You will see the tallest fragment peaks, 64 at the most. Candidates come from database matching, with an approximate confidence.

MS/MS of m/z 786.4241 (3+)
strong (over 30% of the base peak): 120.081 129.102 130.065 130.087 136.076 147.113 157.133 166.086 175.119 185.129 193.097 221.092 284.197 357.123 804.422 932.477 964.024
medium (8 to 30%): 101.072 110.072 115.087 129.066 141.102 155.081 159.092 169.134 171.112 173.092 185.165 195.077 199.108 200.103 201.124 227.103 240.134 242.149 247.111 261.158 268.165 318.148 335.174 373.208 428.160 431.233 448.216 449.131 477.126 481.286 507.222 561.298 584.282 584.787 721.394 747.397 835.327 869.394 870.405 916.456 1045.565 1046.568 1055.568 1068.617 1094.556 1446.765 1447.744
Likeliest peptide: AIVM[Oxidation]PNLRPPVTTTEQALAYR
Estimated probability: 90%
Elemental formula: C104H173N29O31S | Error: -2.9 ppm | Share of listed intensity explained: 28% | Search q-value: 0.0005 | Protein match: Dihydroorotase (pyrC_1, A0ABR4RA42) | Organism: Bordetella bronchiseptica | Neutral mass: 2356.250 Da | Order not fixed by the main ion series: A1-I2, P5-R8, P9-E15, Q16-Y20
Peak assignments: y1 = 175.119, y6 = 721.394, y13 = 1446.765, y17(2+) = 964.024, b2 = 185.129, b3 = 284.197, b4 = 431.233, a2 = 157.133, int. PNLR = 481.286, Imm-Q = 101.072, Imm-Y = 136.076
Likely co-fragmented peptide: KDVNPDEAVAAGAAIQGSVLSGER (3+), giving y4 = 448.216, y5 = 561.298, y7 = 747.397, y8 = 804.422, y9 = 932.477, y10 = 1045.565

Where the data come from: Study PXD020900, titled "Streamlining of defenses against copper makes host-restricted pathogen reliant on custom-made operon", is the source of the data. The material is from Bordetella bronchiseptica. Proteins were subjected to digestion with trypsin. Analysis was carried out on Q Exactive.